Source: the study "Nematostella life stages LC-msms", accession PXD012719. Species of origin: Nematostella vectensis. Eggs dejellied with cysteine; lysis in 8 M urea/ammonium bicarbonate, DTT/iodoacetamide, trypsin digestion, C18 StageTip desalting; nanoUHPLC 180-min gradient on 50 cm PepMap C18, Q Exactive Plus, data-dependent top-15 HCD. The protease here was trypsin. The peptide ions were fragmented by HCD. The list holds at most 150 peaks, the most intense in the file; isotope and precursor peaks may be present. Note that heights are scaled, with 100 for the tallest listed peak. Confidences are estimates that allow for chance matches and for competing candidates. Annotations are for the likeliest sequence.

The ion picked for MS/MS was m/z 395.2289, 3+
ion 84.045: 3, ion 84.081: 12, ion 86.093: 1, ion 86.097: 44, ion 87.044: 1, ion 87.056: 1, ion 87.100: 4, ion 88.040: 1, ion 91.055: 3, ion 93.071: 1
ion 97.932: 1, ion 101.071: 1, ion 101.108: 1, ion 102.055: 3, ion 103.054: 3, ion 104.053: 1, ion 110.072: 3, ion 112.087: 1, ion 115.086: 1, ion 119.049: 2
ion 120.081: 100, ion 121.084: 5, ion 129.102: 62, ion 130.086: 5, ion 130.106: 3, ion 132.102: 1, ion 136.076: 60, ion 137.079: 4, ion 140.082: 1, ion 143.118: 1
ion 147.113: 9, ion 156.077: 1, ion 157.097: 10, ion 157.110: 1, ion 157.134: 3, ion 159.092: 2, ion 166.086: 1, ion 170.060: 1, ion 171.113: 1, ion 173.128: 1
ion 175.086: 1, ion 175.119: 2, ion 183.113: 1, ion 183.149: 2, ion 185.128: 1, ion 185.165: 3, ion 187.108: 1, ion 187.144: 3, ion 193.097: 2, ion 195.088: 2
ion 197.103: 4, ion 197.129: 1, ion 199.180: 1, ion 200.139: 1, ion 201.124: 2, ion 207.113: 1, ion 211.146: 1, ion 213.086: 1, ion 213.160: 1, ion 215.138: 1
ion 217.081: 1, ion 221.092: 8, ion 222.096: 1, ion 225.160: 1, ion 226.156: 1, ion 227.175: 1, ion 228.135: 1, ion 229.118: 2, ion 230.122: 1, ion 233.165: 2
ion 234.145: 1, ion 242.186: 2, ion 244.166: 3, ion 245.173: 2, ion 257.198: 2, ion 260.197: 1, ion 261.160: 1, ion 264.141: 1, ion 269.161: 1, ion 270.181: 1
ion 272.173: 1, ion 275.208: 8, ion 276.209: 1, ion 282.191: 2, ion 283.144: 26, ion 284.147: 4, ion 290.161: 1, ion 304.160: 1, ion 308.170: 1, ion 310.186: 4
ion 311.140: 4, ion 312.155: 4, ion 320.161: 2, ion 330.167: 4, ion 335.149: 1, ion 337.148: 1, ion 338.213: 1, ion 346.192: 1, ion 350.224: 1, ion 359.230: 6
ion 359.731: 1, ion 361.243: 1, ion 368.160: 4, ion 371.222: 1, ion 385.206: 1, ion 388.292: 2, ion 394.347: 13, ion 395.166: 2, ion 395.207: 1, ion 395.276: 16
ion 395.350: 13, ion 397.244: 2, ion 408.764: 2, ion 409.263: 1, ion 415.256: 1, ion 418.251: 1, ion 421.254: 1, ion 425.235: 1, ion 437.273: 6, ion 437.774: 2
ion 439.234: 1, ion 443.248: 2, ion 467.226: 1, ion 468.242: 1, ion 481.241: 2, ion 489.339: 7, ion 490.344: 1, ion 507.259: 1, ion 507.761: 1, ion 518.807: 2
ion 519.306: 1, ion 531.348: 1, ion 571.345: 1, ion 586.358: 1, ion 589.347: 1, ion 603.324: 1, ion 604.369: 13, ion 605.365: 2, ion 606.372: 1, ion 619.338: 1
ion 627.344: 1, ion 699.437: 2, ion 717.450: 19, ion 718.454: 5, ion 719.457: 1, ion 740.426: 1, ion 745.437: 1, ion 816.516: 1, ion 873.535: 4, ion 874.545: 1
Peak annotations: 147.113 (y1); 275.208 (y2); 388.292 (y3); 489.339 (y4); 245.173 (y4 2+); 604.369 (y5); 717.450 (y6); 359.230 (y6 2+); 816.516 (y7); 408.764 (y7 2+); 873.535 (y8); 437.273 (y8 2+); 518.807 (y9 2+); 311.140 (b2); 368.160 (b3); 467.226 (b4); 129.102 (y1-H2O); 130.086 (y1-NH3); 257.198 (y2-H2O); 586.358 (y5-H2O); 699.437 (y6-H2O); 350.224 (y6-H2O 2+); 283.144 (a2); 439.234 (a4); 157.097 (internal GV); 185.165 (internal VL-CO); 187.144 (internal TI-CO); 193.097 (internal YG-CO); 197.129 (internal TI-H2O); 201.124 (internal LD-CO); 213.160 (internal VL); 215.138 (internal TI); 217.081 (internal DT); 221.092 (internal YG); 229.118 (internal LD); 242.186 (internal IK); 270.181 (internal GVL); 312.155 (internal LDT-H2O); 320.161 (internal YGV); 330.167 (internal LDT); 385.206 (internal GVLD); 443.248 (internal LDTI); 84.081 (imm(K-NH3)); 86.097 (imm(L/I)); 88.040 (imm(D)); 101.108 (imm(K)); 120.081 (imm(F)); 136.076 (imm(Y)); 87.100 (imm(L/I) M+1); 121.084 (imm(F) M+1); 130.106 (y1-H2O M+1); 137.079 (imm(Y) M+1); 222.096 (internal YG M+1); 230.122 (internal LD M+1); 276.209 (y2 M+1); 284.147 (a2 M+1); 359.731 (y6 2+ M+1); 409.263 (y7 2+ M+1); 437.774 (y8 2+ M+1); 490.344 (y4 M+1); 519.306 (y9 2+ M+1); 718.454 (y6 M+1); 719.457 (y6 M+2); 874.545 (y8 M+1)
Rank 1: FYGVLDTIKK
How sure: firm, 99%
Molecular formula: C57H90N12O15
Calculated monoisotopic mass: 1182.6649 Da
Share of listed intensity explained: 79%
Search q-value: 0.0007
Organism: Nematostella vectensis
Measured neutral mass: 1182.665 Da
Order not fixed by the main ion series: none